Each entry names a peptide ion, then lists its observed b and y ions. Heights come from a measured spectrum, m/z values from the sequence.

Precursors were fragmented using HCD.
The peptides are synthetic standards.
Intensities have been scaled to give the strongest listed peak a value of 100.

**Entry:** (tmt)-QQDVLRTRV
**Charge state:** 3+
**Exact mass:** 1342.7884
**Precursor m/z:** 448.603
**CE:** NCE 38
ProductMz;rel_int [%];label
118.086;2.0;y1
266.172;1.0;y4^2
274.187;3.0;y2
322.714;88.0;y5^2
358.229;27.0;b1
372.248;66.0;y6^2
429.761;2.0;y7^2
485.288;6.0;b6^2
486.287;20.0;b2
493.791;4.0;y8^2
531.336;2.0;y4
601.314;100.0;b3
644.420;2.0;y5
700.383;10.0;b4
813.467;2.0;b5
//

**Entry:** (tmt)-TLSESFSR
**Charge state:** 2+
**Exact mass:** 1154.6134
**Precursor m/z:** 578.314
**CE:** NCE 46
ProductMz;rel_int [%];label
175.119;100.0;y1
262.151;18.0;y2
331.218;58.0;b1
409.219;11.0;y3
413.209;3.0;y7^2
444.302;44.0;b2
496.251;47.0;y4
531.334;53.0;b3
625.294;8.0;y5
660.377;84.0;b4
712.326;16.0;y6
747.409;43.0;b5
825.410;13.0;y7
//

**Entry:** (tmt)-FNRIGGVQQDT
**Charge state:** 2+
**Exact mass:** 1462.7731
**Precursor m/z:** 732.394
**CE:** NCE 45
ProductMz;rel_int [%];label
120.066;81.1;y1
235.092;35.1;y2
363.151;13.5;y3
377.239;100.0;b1
409.248;10.8;b5^2
437.758;48.7;b6^2
487.293;32.4;b7^2
491.282;75.7;b2
551.322;32.4;b8^2
647.383;29.7;b3
817.488;18.9;b5
874.510;54.1;b6
973.578;32.4;b7
//

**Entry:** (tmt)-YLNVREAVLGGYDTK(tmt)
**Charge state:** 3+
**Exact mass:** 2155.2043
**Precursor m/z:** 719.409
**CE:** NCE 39
ProductMz;rel_int [%];label
376.276;56.0;y1
393.234;29.0;b1
435.232;2.0;y6^2
438.269;17.0;b5^2
477.323;100.0;y2
502.790;9.0;b6^2
506.318;17.0;b2
538.309;15.0;b7^2
587.843;16.0;b8^2
592.350;26.0;y3
620.361;33.0;b3
644.385;9.0;b9^2
672.896;8.0;b10^2
701.406;7.0;b11^2
755.414;6.0;y4
768.933;10.0;y12^2
782.938;3.0;b12^2
812.435;12.0;y5
825.954;4.0;y13^2
840.451;37.0;b13^2
869.457;36.0;y6
882.496;8.0;y14^2
890.975;4.0;b14^2
982.541;27.0;y7
1075.610;2.0;b7
1081.609;5.0;y8
1152.646;4.0;y9
1174.678;5.0;b8
1344.784;2.0;b10
//

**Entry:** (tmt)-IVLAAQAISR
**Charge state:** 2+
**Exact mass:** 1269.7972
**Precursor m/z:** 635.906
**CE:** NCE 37
ProductMz;rel_int [%];label
175.119;50.0;y1
262.151;11.0;y2
343.254;86.0;b1
375.235;5.0;y3
442.323;57.0;b2
446.272;9.0;y4
555.407;43.0;b3
574.331;8.0;y5
626.444;70.0;b4
645.368;19.0;y6
697.481;46.0;b5
716.405;38.0;y7
825.540;36.0;b6
829.489;57.0;y8
896.577;40.0;b7
928.557;100.0;y9
1009.661;7.0;b8
//

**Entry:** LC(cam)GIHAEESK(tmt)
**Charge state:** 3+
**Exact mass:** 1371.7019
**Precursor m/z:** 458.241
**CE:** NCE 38
ProductMz;rel_int [%];label
232.158;3.0;y2^2
274.122;8.0;b2
291.147;6.0;b5^2
331.143;21.0;b3
376.276;41.0;y1
463.308;62.0;y2
465.248;75.0;y6^2
550.301;12.0;y8^2
592.350;54.0;y3
630.316;31.0;y9^2
721.393;75.0;y4
792.430;100.0;y5
929.489;16.0;y6
//